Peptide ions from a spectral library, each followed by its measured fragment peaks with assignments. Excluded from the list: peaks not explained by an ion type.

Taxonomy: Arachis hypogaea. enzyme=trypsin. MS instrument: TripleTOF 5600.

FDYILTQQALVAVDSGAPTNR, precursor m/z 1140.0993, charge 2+
136.075 = 541 (imm. Y) | 175.120 = 417 (y1) | 426.171 = 962 (b3) | 487.268 = 672 (y4) | 511.260 = 383 (a4) |
539.257 = 454 (b4) | 702.354 = 788 (y7) | 817.375 = 477 (y8) | 987.482 = 796 (y10) | 1009.508 = 427 (b8) |
1080.550 = 506 (b9) | 1086.549 = 536 (y11) | 1131.091 = 322 (precursor-H2O++) | 1131.557 = 371 (precursor-NH3++) | 1199.646 = 999 (y12) |
1398.771 = 330 (y14)
Reliability: very high

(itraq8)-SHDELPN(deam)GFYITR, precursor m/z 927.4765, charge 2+
136.074 = 195 (imm. Y) | 175.117 = 395 (y1) | 392.238 = 280 (b1) | 644.325 = 566 (b3) | 756.403 = 999 (y6) |
773.382 = 334 (b4) | 871.427 = 282 (y7) | 918.971 = 225 (precursor-NH3++) | 968.495 = 737 (y8) | 1098.528 = 281 (b7) |
1210.607 = 261 (y10) | 1325.627 = 339 (y11)
Reliability: very high

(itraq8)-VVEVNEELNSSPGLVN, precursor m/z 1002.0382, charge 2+
268.168 = 845 (int. PGL) | 367.235 = 566 (int. PGLV) | 404.282 = 667 (b1) | 499.278 = 999 (y5) | 503.344 = 327 (b2) |
632.394 = 176 (b3) | 731.469 = 519 (b4) | 845.510 = 289 (b5) | 974.564 = 388 (b6) | 1103.584 = 119 (b7) |
1216.674 = 418 (b8) | 1330.728 = 148 (b9) | 1399.748 = 195 (b10-H2O) | 1417.770 = 121 (b10) | 1486.786 = 297 (b11-H2O)
Reliability: very high

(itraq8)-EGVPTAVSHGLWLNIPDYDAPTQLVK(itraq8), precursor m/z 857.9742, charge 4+
110.072 = 340 (imm. H) | 136.076 = 329 (imm. Y) | 159.089 = 147 (imm. W) | 185.092 = 147 (int. PD-CO) | 213.087 = 294 (int. PD) |
305.213 = 147 (cleaved tag) | 309.156 = 225 (int. PTQ-H2O) | 327.162 = 148 (int. PTQ) | 376.152 = 234 (int. PDY) | 434.259 = 192 (b1) |
451.313 = 999 (y1) | 491.274 = 320 (b2) | 550.391 = 896 (y2) | 562.214 = 192 (int. PDYDA) | 562.345 = 383 (a3) |
590.348 = 682 (b3) | 663.464 = 351 (y3) | 826.459 = 292 (b13++) | 883.475 = 498 (b14++) | 940.020 = 339 (b15++) |
940.542 = 204 (b7-H2O) | 958.553 = 202 (b7) | 989.622 = 170 (y6) | 1045.596 = 296 (b8) | 1182.636 = 202 (b9) |
1239.658 = 602 (b10) | 1352.737 = 294 (b11) | 1538.833 = 348 (b12)
Reliability: very high

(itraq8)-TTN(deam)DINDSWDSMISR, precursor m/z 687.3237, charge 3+
159.092 = 718 (imm. W) | 175.120 = 230 (y1) | 230.077 = 137 (int. ND) | 245.125 = 114 (y2-NH3) | 262.152 = 254 (y2) |
305.213 = 175 (cleaved tag) | 375.237 = 263 (y3) | 406.262 = 211 (b1) | 507.306 = 95 (b2) | 593.317 = 783 (y5) |
622.331 = 237 (b3) | 708.343 = 999 (y6) | 737.369 = 950 (b4) | 850.453 = 236 (b5) | 894.416 = 576 (y7) |
981.449 = 354 (y8) | 1079.517 = 124 (b7) | 1096.476 = 154 (y9) | 1148.531 = 137 (b8-H2O) | 1166.557 = 122 (b8)
Reliability: very high